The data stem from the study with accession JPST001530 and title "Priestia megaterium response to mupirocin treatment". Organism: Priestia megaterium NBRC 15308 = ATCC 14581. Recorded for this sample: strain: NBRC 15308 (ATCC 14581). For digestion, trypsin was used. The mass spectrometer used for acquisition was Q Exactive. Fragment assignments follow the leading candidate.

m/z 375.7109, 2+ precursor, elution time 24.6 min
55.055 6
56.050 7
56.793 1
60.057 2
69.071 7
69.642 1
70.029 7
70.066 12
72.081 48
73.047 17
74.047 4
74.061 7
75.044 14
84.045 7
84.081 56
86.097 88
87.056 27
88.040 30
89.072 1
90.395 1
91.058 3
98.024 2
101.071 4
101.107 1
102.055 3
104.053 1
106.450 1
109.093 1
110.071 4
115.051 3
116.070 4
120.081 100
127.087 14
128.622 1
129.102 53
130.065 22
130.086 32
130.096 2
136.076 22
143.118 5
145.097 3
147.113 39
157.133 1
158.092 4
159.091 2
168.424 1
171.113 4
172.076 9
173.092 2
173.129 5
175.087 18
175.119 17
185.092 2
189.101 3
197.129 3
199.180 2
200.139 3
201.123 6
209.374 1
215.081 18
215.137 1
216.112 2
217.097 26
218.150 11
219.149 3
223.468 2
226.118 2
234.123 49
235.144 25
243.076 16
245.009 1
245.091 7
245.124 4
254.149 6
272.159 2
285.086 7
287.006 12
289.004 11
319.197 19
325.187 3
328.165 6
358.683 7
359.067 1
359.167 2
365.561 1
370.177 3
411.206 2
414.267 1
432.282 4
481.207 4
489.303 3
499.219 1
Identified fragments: 74.061 = imm. T, 84.081 = imm. K-NH3, 86.097 = imm. L/I, 87.056 = a1, 101.107 = imm. K, 120.081 = imm. F, 129.102 = y1-H2O, 130.086 = y1-NH3, 147.113 = y1, 200.139 = y2-H2O, 201.123 = y2-NH3, 218.150 = y2, 234.123 = a2, 245.091 = b2-NH3, 254.149 = int(GIT-H2O), 272.159 = int(GIT), 319.197 = y3, 414.267 = y4-H2O, 432.282 = y4, 489.303 = y5
Rank 1: NFGITAK (confidence 98%)
PTMs: none
Elemental formula: C34H55N9O10
Monoisotopic mass: 749.4072 Da
Share of listed intensity explained: 51%
Cleavages seen: 5 of 6
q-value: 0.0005
Organism: Priestia megaterium
Residues whose order the peaks leave open: N1-F2